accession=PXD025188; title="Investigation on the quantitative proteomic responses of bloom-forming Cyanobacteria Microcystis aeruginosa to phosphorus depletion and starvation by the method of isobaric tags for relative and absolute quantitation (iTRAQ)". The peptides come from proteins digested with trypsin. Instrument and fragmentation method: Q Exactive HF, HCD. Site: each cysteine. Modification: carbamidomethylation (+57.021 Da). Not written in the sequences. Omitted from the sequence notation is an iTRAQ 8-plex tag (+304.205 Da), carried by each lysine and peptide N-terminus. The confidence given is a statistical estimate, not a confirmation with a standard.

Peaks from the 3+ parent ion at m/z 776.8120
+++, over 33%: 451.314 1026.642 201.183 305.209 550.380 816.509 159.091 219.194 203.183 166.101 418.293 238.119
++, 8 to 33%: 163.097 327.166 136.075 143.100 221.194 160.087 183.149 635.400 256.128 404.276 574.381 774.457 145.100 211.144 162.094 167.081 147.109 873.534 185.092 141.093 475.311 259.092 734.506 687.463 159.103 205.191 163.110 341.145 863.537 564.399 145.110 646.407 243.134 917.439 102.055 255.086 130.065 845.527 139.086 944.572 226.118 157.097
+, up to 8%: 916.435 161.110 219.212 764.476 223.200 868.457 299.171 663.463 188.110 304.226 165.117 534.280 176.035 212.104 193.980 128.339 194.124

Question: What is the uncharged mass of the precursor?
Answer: 2327.414 Da, which is the difference m/z − 1.00728 multiplied by 3.

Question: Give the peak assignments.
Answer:
y1: 451.314
y2: 550.380
y3: 663.463
y4: 734.506
y5: 863.537
b1: 404.276
b2: 475.311
b3: 574.381
b4: 687.463
b5: 816.509
b7: 1026.642
y5-H2O: 845.527
internal PSA: 256.128
imm E: 102.055
cleaved tag: 305.209

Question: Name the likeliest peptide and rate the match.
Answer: VAVLEPIPSAALEAIVK
How sure: 99%
Alternatives: -

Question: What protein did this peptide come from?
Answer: Uncharacterized protein (MAE_33720, B0JMA9), residues 37 to 53.